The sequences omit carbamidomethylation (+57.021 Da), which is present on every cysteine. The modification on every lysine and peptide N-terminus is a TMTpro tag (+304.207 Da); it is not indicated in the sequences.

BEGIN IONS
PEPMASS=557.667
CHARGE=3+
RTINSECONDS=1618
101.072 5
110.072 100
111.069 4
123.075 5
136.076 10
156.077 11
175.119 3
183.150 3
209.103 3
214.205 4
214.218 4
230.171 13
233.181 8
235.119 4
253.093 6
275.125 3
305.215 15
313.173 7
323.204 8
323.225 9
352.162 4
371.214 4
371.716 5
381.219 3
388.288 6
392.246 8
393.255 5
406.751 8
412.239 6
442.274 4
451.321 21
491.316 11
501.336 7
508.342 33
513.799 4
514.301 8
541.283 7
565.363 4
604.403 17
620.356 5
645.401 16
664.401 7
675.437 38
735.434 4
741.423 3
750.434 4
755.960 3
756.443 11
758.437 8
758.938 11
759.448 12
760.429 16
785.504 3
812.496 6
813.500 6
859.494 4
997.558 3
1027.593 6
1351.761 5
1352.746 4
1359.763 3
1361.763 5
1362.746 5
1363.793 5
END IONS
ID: SVIAHVDHGK
Certainty: firm, 99%
Next best: none
Modified residues: only the fixed ones
Calculated monoisotopic mass: 1669.9761 Da
Matched intensity: 55%
Bond coverage: 9 of 9
Source protein: Elongation factor 2 (EEF2, P13639)
Location: 23-32
Taxon: Homo sapiens
Termini: one end was not made by the enzyme
Assigned peaks: 451.321 [y1], 508.342 [y2], 645.401 [y3], 323.204 [y3(2+)], 760.429 [y4], 859.494 [y5], 392.246 [b1], 491.316 [b2], 604.403 [b3], 675.437 [b4], 812.496 [b5], 406.751 [b5(2+)], 513.799 [b7(2+)], 371.716 [y4-18(2+)], 209.103 [internal-AH], 253.093 [internal-DH], 352.162 [internal-HVD], 110.072 [imm H], 305.215 [tag ion]

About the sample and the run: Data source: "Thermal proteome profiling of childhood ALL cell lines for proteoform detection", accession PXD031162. The analysed material came from Homo sapiens. Recorded for this sample: material: cells; health: childhood B cell precursor acute lymphoblastic leukemia; extract: soluble protein after heat treatment; fraction: 55. Protease used: trypsin. Instrument used: Q Exactive HF. Fragmentation used: HCD.